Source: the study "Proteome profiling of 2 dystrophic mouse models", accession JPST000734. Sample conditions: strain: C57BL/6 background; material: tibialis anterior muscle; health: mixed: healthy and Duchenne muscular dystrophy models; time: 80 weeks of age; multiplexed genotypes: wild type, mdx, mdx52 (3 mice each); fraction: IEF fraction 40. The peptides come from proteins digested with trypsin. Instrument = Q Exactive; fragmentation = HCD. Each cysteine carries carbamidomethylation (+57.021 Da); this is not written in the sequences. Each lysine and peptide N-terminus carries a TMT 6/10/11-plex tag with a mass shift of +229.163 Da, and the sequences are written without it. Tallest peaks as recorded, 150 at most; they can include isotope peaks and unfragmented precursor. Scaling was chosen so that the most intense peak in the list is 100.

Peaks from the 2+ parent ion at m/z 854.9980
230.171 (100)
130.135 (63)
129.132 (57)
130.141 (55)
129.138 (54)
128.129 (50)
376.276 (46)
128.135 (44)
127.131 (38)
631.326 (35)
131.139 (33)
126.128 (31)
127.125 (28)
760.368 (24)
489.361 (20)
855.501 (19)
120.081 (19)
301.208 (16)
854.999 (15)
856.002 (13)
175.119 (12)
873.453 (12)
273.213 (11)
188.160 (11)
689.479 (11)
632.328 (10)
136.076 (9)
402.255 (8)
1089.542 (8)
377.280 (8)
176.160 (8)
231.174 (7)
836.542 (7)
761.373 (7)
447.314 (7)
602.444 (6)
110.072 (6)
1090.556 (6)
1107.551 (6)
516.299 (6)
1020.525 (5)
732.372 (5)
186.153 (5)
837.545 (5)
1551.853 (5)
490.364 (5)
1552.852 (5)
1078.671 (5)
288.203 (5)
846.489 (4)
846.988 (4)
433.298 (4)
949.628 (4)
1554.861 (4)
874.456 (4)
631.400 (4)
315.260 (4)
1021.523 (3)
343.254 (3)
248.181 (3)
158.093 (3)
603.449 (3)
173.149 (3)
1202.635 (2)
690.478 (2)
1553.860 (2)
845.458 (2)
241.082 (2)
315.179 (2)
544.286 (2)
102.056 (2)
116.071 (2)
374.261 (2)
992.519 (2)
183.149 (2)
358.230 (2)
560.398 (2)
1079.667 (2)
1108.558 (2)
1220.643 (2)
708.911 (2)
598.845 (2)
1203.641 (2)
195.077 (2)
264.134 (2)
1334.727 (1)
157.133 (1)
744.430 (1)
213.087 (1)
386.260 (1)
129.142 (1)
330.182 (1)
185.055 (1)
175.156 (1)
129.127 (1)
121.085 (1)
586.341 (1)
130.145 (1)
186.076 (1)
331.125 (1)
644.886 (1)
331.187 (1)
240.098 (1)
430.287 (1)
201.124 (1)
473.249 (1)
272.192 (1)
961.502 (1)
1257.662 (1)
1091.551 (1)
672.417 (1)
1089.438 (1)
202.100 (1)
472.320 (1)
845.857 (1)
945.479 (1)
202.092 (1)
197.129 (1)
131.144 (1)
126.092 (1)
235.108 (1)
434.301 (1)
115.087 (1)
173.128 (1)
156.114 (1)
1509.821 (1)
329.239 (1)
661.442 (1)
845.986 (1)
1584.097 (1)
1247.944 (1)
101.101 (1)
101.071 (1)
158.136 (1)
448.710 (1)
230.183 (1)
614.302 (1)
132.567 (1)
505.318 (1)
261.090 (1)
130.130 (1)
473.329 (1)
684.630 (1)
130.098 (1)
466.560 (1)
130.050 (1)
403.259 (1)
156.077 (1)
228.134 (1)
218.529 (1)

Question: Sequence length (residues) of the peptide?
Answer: Residue count: 11.

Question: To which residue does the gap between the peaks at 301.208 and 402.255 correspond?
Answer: It works out to 101.047, which fits threonine (T) (residue mass 101.048).

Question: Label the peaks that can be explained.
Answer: 102.056 is imm(E); 120.081 is imm(F); 121.085 is imm(F) isotope; 126.128 is tag reporter; 127.125 is tag reporter; 127.131 is tag reporter; 128.129 is tag reporter; 128.135 is tag reporter; 129.127 is tag reporter; 129.132 is tag reporter; 129.138 is tag reporter; 129.142 is tag reporter; 130.130 is tag reporter; 130.135 is tag reporter; 130.141 is tag reporter; 130.145 is tag reporter; 131.139 is tag reporter; 131.144 is tag reporter; 173.128 is internal SI-CO; 201.124 is internal SI; 230.171 is intact tag; 231.174 is intact tag isotope; 235.108 is internal FS; 273.213 is a1; 301.208 is b1; 331.125 is internal TND; 374.261 is a2; 376.276 is y1; 377.280 is y1 isotope; 402.255 is b2; 403.259 is b2 isotope; 489.361 is y2; 490.364 is y2 isotope; 516.299 is b3; 602.444 is y3; 603.449 is y3 isotope; 614.302 is b4-NH3; 631.326 is b4; 632.328 is b4 isotope; 689.479 is y4; 690.478 is y4 isotope; 732.372 is a5; 760.368 is b5; 761.373 is b5 isotope; 836.542 is y5; 837.545 is y5 isotope; 845.458 is a6; 845.986 is parent-H2O²⁺; 846.489 is parent-NH3²⁺; 846.988 is parent-NH3²⁺ isotope; 854.999 is parent²⁺; 855.501 is parent²⁺ isotope; 856.002 is parent²⁺ 2nd isotope; 873.453 is b6; 874.456 is b6 isotope; 949.628 is y6; 992.519 is a7; 1020.525 is b7; 1021.523 is b7 isotope; 1078.671 is y7; 1079.667 is y7 isotope; 1089.542 is b8-H2O; 1107.551 is b8; 1108.558 is b8 isotope; 1202.635 is b9-H2O; 1203.641 is b9-H2O isotope; 1220.643 is b9

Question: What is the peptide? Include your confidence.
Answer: ATNDEIFSILK, very strong, 99%

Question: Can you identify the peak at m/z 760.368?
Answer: m/z 760.368 is assigned as b5, that is, the first 5 residues (ATNDE), charge 1+.

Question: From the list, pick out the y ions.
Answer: y1, y2, y3, y4, y5, y6 and y7.

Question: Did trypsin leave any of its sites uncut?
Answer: No missed cleavages.